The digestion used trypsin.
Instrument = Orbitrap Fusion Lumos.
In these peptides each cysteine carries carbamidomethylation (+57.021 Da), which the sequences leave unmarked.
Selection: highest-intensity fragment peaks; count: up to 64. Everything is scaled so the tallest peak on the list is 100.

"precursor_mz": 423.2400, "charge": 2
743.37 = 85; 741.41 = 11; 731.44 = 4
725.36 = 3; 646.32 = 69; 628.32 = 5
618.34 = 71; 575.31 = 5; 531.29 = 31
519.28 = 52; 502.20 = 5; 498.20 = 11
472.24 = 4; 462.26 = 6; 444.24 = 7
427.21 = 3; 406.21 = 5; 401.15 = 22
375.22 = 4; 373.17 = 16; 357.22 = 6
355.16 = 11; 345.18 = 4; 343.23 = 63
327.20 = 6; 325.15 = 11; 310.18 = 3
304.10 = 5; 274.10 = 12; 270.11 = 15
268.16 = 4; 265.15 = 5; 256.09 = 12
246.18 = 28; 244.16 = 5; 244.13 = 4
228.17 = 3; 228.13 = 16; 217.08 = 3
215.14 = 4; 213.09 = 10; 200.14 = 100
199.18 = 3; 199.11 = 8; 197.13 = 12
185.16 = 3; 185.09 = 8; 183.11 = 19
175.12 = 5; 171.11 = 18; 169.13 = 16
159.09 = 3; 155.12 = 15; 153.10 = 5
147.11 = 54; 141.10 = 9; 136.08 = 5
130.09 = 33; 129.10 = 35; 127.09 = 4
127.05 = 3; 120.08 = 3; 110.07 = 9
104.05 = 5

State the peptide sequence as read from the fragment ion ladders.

The precursor appears at m/z 423.2400 with charge 2+; its neutral mass is 844.465 Da.

y ions: C-terminus first, starting mass water plus a proton (19.018):
y1 147.11: +128.09 = K
y2 246.18: +99.07 = V
y3 375.22: +129.04 = E
y4 462.26: +87.04 = S
y5 519.28: +57.02 = G
y6 618.34: +99.06 = V
MH+ - last y ion: 227.13 = a gap consistent with A + R, or L/I + N, or Q + V

Here is the b series, read from the N-terminus and starting from a proton (1.007):
b2 228.13: +227.12 = a gap consistent with A + R, or L/I + N, or Q + V
b3 327.20: +99.07 = V

So far the sequence reads {227.12}VGSEVK, with masses in place of the unread parts.

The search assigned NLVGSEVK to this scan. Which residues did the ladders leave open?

The gap of 227.12 is NL, calculated 227.127.
Calculated mass 844.465 Da; observed 844.465 Da.

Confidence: almost certain
Ions assigned:
- 129.10: y1-H2O
- 130.09: y1-NH3
- 147.11: y1
- 200.14: a2
- 228.13: b2
- 228.17: y2-H2O
- 244.13: int(VGS)
- 246.18: y2
- 256.09: int(GSE-H2O)
- 274.10: int(GSE)
- 310.18: b3-NH3
- 327.20: b3
- 357.22: y3-H2O
- 375.22: y3
- 444.24: y4-H2O
- 462.26: y4
- 519.28: y5
- 618.34: y6
Probable second peptide in the scan: TPDGMPVK (2+, m/z 422.72): b2 199.11, y3 343.23, b5 502.20, y5 531.29, y6 646.32, y7 743.37